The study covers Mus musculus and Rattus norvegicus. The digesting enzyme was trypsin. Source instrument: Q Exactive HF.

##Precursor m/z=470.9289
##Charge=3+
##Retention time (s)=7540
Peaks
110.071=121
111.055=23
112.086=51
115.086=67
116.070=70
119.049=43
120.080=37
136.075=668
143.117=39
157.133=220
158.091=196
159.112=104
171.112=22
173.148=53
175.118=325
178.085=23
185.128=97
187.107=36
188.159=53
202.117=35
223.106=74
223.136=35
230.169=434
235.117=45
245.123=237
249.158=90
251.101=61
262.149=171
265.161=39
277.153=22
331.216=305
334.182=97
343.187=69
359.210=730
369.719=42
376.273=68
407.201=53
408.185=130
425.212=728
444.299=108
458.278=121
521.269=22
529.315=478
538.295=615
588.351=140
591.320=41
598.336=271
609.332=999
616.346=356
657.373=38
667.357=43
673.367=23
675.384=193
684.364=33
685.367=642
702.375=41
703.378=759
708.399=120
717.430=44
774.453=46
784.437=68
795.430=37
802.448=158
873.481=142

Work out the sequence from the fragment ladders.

The neutral mass is 1409.765 Da for the 3+ precursor at m/z 470.9289.

In the y series, reading runs from the C-terminus and begins at water plus a proton (19.018):
y1 175.118: +156.100 = R
y2 262.149: +87.031 = S
y3 425.212: +163.063 = Y
y4 538.295: +113.083 = L/I
y5 609.332: +71.037 = A
y6 708.399: +99.067 = V
y7 795.430: +87.031 = S
The gap from the last y ion to the whole peptide (MH+) is 615.34, which corresponds to residues left unassigned

We read the b series from the N-terminus, starting from a proton (1.007):
b1 359.210: +358.203 = E with the terminal +229.16
b3 529.315: +170.105 = a gap that fits A + V, or G + L/I (order open)
b4 616.346: +87.031 = S
b5 703.378: +87.032 = S
b6 802.448: +99.070 = V
b7 873.481: +71.033 = A

Partial sequence: (+229.16)-E{170.105}SSVALYSR. Each L may be isoleucine.

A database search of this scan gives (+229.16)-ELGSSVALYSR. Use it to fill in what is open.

The gap of 170.105 is LG, calculated 170.106.
Calculated mass 1409.772 Da; observed 1409.765 Da.

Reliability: firm
Labelled peaks: Imm-R-NH3 112.086 | Imm-Y 136.075 | int LG-CO 143.117 | int AL-CO 157.133 | y1-NH3 158.091 | int SV-CO 159.112 | int LG 171.112 | y1 175.118 | int AL 185.128 | int SV 187.107 | int YS-CO 223.106 | cleaved tag 230.169 | y2-NH3 245.123 | int LY-CO 249.158 | int YS 251.101 | y2 262.149 | int LY 277.153 | a1 331.216 | b1 359.210 | y3-H2O 407.201 | y3-NH3 408.185 | y3 425.212 | a2 444.299 | y4-NH3 521.269 | b3 529.315 | y4 538.295 | a4 588.351 | y5-H2O 591.320 | b4-H2O 598.336 | y5 609.332 | b4 616.346 | a5 675.384 | b5-H2O 685.367 | b5 703.378 | y6 708.399 | a6 774.453 | b6-H2O 784.437 | y7 795.430 | b6 802.448 | b7 873.481